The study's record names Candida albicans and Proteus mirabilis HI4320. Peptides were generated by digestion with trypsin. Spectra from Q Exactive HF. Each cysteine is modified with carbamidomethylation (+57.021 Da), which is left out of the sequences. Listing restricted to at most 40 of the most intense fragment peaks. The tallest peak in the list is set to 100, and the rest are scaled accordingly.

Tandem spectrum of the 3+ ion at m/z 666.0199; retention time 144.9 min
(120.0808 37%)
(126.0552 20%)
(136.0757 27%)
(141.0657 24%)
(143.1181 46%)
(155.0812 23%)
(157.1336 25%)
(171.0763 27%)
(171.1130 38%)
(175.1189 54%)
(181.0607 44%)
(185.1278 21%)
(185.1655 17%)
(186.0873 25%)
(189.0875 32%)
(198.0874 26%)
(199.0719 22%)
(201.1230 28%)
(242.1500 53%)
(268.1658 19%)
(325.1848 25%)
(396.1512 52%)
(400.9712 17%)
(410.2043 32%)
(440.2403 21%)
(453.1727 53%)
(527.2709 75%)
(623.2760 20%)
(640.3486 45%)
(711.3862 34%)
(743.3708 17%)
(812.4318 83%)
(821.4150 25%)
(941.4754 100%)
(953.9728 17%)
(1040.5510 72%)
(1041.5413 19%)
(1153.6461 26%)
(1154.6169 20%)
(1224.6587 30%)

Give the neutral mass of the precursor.
1995.038 Da. Working: subtract the proton mass 1.00728 from the m/z, then multiply by 3.

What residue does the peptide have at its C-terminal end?
Arginine, i.e. R.

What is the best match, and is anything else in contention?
{"ESGGTGLGLAIVETAISQHR": "99%"}

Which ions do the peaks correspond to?
internal-GL-CO	143.1181
internal-LA-CO	157.1336
internal-GL	171.1130
y1+	175.1189
internal-LA	185.1278
a2+	189.0875
b2-H2O+	199.0719
internal-IS	201.1230
internal-GLA	242.1500
y3+	440.2403
y4+	527.2709
y5+	640.3486
y6+	711.3862
y7+	812.4318
y8+	941.4754
y9+	1040.5510
y10+	1153.6461
y11+	1224.6587